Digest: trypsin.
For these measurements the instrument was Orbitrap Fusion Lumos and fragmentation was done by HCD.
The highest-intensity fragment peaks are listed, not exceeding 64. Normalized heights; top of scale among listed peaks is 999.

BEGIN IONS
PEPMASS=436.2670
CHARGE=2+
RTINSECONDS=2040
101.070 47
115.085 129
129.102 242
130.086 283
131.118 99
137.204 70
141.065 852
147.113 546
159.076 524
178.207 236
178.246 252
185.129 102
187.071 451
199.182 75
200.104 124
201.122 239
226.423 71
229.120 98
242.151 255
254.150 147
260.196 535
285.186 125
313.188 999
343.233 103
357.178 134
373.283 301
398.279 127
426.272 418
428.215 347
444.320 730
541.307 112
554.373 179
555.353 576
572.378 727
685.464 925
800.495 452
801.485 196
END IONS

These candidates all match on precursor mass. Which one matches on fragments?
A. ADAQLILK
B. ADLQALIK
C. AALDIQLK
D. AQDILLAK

Final answer: B, ADLQALIK. b and y ions with a match: 7 for A, 10 for B, 3 for C and 6 for D.

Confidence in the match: very strong, 99%
Marked peaks: {"imm(Q)": 101.07, "y1-H2O": 129.10, "y1-NH3": 130.09, "y1": 147.11, "a2": 159.08, "internal-AL": 185.13, "b2": 187.07, "internal-QA": 200.10, "internal-DL-CO": 201.12, "internal-DL": 229.12, "internal-LQ": 242.15, "y2": 260.20, "internal-LQA": 313.19, "y6++": 343.23, "internal-DLQ": 357.18, "y3": 373.28, "internal-LQAL": 426.27, "b4": 428.22, "y4": 444.32, "y5-NH3": 555.35, "y5": 572.38, "y6": 685.46, "y7": 800.50}